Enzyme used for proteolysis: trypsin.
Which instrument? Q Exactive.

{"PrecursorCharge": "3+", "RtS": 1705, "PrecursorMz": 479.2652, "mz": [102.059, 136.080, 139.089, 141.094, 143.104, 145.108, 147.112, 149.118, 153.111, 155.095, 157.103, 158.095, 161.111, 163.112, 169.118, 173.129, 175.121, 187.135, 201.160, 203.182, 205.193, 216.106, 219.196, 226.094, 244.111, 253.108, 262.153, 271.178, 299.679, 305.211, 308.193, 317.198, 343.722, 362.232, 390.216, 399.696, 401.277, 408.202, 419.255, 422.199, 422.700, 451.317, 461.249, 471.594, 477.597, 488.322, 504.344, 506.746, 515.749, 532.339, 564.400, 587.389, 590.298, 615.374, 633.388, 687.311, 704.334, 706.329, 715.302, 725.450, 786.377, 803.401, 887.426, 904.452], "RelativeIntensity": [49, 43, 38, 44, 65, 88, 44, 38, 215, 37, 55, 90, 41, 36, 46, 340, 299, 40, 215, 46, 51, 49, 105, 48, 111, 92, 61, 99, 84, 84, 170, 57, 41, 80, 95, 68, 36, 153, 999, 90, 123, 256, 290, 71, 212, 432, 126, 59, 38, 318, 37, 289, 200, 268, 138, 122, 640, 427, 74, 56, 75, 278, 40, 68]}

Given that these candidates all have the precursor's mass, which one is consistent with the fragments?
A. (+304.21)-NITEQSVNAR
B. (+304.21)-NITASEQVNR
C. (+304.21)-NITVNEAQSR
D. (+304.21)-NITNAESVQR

C, that is, (+304.21)-NITVNEAQSR. Count the b and y ions that match: 6 for A, 6 for B, 11 for C and 6 for D.

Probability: 0.99
Peak assignments: 175.121 = y1 | 262.153 = y2 | 390.216 = y3 | 461.249 = y4 | 590.298 = y5 | 704.334 = y6 | 803.401 = y7 | 904.452 = y8 | 419.255 = b1 | 532.339 = b2 | 633.388 = b3 | 158.095 = y1-NH3 | 687.311 = y6-NH3 | 786.377 = y7-NH3 | 887.426 = y8-NH3 | 615.374 = b3-H2O | 504.344 = a2